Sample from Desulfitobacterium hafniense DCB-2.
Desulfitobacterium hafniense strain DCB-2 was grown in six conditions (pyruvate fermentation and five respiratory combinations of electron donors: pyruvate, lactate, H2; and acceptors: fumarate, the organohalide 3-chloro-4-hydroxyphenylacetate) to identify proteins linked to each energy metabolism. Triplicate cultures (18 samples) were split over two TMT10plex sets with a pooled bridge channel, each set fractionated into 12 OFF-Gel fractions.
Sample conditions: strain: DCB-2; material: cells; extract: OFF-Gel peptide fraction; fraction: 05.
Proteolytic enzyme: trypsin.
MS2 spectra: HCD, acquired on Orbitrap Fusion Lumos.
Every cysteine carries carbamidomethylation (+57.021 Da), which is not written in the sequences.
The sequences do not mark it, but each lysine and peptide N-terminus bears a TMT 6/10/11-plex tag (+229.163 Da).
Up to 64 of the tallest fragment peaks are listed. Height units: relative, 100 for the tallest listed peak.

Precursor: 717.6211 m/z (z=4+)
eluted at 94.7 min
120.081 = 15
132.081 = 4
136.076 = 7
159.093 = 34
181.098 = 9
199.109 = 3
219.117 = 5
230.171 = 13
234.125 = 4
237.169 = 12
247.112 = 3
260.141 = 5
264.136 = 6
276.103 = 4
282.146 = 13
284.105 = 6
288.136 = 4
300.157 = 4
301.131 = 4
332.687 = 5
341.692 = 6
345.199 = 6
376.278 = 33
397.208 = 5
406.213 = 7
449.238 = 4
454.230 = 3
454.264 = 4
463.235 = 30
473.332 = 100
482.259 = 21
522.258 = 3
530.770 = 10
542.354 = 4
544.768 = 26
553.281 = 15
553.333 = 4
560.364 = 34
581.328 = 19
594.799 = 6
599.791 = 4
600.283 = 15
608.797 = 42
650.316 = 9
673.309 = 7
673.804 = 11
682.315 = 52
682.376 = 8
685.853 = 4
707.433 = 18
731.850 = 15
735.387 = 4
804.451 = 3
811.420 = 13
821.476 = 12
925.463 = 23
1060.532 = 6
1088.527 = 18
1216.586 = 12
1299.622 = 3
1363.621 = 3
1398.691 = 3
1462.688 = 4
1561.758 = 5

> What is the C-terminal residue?
K, that is, lysine.

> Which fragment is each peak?
- 376.278: y1
- 473.332: y2
- 237.169: y2^2
- 560.364: y3
- 707.433: y4
- 821.476: y5
- 345.199: b1
- 482.259: b2
- 581.328: b3
- 682.376: b4
- 341.692: b4^2
- 811.420: b5
- 406.213: b5^2
- 925.463: b6
- 463.235: b6^2
- 1088.527: b7
- 544.768: b7^2
- 1216.586: b8
- 608.797: b8^2
- 1363.621: b9
- 682.315: b9^2
- 1462.688: b10
- 731.850: b10^2
- 1561.758: b11
- 542.354: y3-H2O
- 804.451: y5-NH3
- 332.687: b4-H2O^2
- 397.208: b5-H2O^2
- 454.230: b6-H2O^2
- 599.791: b8-H2O^2
- 600.283: b8-NH3^2
- 1299.622: b9-CH4SO
- 673.309: b9-H2O^2
- 673.804: b9-NH3^2
- 1398.691: b10-CH4SO
- 454.264: a2
- 553.333: a3
- 1060.532: a7
- 181.098: internal PT-H2O
- 199.109: internal PT
- 219.117: internal M(+15.99)V-CO
- 247.112: internal M(+15.99)V
- 260.141: internal TW-CO
- 276.103: internal QM(+15.99)
- 282.146: internal PTT-H2O
- 288.136: internal TW
- 300.157: internal PTT
- 301.131: internal WN
- 120.081: imm F
- 136.076: imm Y
- 159.093: imm W
- 230.171: cleaved tag

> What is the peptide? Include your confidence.
  DHVTENYQM(+15.99)VVPTTWNFSPK | 0.99

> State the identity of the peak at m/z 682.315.
m/z 682.315 is b9^2: the first 9 residues (DHVTENYQM), charge 2+.

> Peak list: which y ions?
y1, y2, y3, y4 and y5.

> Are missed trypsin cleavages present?
None.

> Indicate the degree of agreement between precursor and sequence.
A theoretical m/z of 717.6164 puts the error at +6.5 ppm.